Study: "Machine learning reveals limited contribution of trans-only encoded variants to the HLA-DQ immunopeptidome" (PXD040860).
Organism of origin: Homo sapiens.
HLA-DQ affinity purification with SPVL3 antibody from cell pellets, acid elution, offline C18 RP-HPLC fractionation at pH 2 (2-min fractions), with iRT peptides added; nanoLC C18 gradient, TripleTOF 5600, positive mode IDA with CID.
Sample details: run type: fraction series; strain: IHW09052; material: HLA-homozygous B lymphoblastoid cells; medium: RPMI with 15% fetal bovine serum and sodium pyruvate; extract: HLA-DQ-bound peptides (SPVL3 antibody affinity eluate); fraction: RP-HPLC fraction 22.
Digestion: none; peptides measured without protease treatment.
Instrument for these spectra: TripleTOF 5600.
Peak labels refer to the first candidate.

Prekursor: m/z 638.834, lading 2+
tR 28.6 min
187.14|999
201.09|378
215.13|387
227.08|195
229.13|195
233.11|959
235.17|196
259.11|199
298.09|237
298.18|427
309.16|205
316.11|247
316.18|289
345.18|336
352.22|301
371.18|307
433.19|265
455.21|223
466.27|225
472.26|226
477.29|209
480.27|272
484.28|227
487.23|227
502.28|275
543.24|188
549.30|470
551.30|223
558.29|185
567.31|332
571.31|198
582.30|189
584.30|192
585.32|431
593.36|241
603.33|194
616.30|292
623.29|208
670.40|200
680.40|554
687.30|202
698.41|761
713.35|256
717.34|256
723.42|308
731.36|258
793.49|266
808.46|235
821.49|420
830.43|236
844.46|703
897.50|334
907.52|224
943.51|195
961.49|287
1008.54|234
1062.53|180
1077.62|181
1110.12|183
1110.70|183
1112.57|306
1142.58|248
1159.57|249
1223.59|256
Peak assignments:
- 233.11: y2
- 433.19: y4
- 961.49: y9
- 1062.53: y10
- 316.18: b3
- 603.33: b6
- 1159.57: b11
- 543.24: y5-H2O
- 298.18: b3-H2O
- 585.32: b6-H2O
- 698.41: b7-H2O
- 897.50: b9-H2O
- 187.14: a2
- 316.11: AED internal
Leading candidate: TLTISSLQAEDV
Match confidence: 0.99
Cleavages seen: 6 of 11
From protein: Immunoglobulin kappa variable 4-1 (IGKV4-1, P06312)
Location: 98-109
Organism: Homo sapiens